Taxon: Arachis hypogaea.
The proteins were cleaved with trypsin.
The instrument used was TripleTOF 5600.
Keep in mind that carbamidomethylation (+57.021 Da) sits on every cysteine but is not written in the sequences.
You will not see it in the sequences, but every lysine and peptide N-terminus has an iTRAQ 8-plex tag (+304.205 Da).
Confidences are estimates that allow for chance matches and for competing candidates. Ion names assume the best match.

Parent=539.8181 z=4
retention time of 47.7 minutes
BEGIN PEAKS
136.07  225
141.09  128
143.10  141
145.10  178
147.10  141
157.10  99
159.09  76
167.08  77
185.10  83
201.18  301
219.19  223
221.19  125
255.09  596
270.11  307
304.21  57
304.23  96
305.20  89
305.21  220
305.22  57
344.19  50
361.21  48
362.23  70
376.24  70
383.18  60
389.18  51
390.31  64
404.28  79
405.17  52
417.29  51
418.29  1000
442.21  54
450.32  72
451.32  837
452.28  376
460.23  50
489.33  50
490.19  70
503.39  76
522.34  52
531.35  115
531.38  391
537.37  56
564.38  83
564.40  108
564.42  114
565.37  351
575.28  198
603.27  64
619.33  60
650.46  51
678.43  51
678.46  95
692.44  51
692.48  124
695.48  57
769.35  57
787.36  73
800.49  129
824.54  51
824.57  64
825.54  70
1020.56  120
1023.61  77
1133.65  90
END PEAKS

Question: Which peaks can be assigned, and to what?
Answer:
mz,ion
451.32,y1 +K
564.40,y2 +I
1023.61,y7
418.29,b1 +I
531.38,b2 +I
800.49,b5 +PGD
1020.56,b7 +YG
1133.65,b8 +L
390.31,a1
503.39,a2
270.11,PGD internal
389.18,PSFG internal
490.19,PGDYG internal
603.27,PGDYGL internal
136.07,immonium Y

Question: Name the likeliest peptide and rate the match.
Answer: IIPGDYGLPSFGAIK, confident

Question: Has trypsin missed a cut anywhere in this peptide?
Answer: Count: 0.

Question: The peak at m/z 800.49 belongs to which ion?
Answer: The peak at m/z 800.49 is the ion b5, which here means the first 5 residues (IIPGD), charge 1+.

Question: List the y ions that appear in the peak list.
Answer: y1, y2 and y7.